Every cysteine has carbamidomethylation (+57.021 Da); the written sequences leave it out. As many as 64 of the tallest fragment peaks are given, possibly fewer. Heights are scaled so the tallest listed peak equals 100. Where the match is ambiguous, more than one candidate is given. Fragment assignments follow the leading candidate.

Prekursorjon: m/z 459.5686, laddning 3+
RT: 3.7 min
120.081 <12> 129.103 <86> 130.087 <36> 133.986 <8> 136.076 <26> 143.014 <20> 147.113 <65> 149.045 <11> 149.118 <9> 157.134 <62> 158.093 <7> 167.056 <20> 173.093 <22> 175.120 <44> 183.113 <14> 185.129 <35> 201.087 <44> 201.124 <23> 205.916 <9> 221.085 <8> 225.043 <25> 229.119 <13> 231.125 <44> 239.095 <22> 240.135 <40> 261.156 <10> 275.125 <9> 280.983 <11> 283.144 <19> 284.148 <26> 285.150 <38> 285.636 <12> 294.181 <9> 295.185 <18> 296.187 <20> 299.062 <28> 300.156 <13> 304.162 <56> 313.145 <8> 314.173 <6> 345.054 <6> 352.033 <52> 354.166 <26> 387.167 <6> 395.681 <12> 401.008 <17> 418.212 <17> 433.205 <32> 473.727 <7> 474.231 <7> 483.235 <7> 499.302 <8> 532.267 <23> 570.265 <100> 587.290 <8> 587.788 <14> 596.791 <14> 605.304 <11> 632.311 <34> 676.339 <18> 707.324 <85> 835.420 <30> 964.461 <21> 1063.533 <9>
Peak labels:
- y1, 175.120
- y2, 304.162
- y3, 433.205
- y4, 570.265
- y4^2, 285.636
- y5, 707.324
- y5^2, 354.166
- y6, 835.420
- y6^2, 418.212
- y7, 964.461
- y8, 1063.533
- y8^2, 532.267
- y9^2, 596.791
- y10^2, 632.311
- b2, 185.129
- b3, 314.173
- y1-17, 158.093
- y7-18^2, 473.727
- y9-18^2, 587.788
- a2, 157.134
- internal AE-28, 173.093
- internal AE, 201.087
- internal EV-28, 201.124
- internal EV, 229.119
- internal HH, 275.125
- internal AEV, 300.156
- y7-18^2 13C, 474.231
Best match: IAEVEKHHEER (99%)
Modified residues: none | Explained intensity: 49% | Backbone bonds with an ion: 10 of 10 | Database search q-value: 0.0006 | Neutral mass: 1375.684 Da | Order not shown by the fragments: none

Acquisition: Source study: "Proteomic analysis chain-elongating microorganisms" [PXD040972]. Sample details: organism: Clostridium kluyveri-dominated enrichment culture; material: cell pellet; medium: mineral medium. The protein sample was treated with trypsin for digestion. Acquired on Q Exactive with HCD.